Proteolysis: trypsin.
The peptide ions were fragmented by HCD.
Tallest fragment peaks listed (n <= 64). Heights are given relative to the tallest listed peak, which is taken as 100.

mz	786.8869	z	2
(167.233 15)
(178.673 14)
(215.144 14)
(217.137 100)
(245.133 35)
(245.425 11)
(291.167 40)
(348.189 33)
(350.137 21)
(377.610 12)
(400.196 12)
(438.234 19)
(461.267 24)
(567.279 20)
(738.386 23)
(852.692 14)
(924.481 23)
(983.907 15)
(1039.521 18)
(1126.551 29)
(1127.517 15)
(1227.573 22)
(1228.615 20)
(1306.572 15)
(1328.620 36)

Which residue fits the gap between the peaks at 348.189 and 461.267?
Spacing 113.078 -> leucine or isoleucine (L/I), residue mass 113.084.

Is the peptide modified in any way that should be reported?
No.

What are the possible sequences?
MLTTSDSVNYLSNK
Chance of being right: 99%
Alternative assignments: n/a

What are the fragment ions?
217.137 = a2; 1328.620 = y12; 245.133 = b2; 348.189 = y3; 1126.551 = y10; 461.267 = y4; 924.481 = y8; 738.386 = y6; 1227.573 = y11; 1039.521 = y9

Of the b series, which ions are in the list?
b2.

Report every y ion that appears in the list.
y3, y4, y6, y8, y9, y10, y11 and y12.